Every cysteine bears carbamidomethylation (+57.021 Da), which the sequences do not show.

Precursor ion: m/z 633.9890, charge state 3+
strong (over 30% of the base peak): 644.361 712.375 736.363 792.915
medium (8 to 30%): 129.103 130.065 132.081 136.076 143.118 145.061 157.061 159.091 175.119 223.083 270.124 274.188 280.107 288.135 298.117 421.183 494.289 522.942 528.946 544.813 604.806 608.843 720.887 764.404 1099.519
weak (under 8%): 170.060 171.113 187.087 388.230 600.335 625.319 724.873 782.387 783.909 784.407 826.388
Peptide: EWGSH(ox)AQTSQIQSIRR (prob. 0.90)
Modifications: oxidation on H5 | Molecular formula: C79H126N28O27 | Calculated mass: 1898.9347 Da | Precursor error: +5.5 ppm | Intensity explained: 58% | Bond coverage: 8 of 15 | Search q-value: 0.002 | Source protein: Beta-crystallin A3 (CRYBA1, P05813) | Measured neutral mass: 1898.945 Da
Annotation: y14^2 792.915; y12-NH3^2 712.375; y11^2 644.361; b2-H2O 298.117; y9^2 544.813; y1 175.119; y14^3 528.946; y10^2 608.843; a2 288.135; y12^2 720.887; y13^2 764.404; y8^2 494.289; Imm-W 159.091; internal-GS 145.061; y14-NH3^2 784.407; y10-NH3^2 600.335; y14-H2O^2 783.909

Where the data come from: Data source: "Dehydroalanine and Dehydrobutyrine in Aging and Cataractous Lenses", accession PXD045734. Sample origin: Homo sapiens. Sample details: material: lens fiber cells; extract: urea-insoluble fraction; lens region: inner nucleus. Proteins were proteolysed with trypsin. The spectra come from Q Exactive, and fragmentation was by HCD.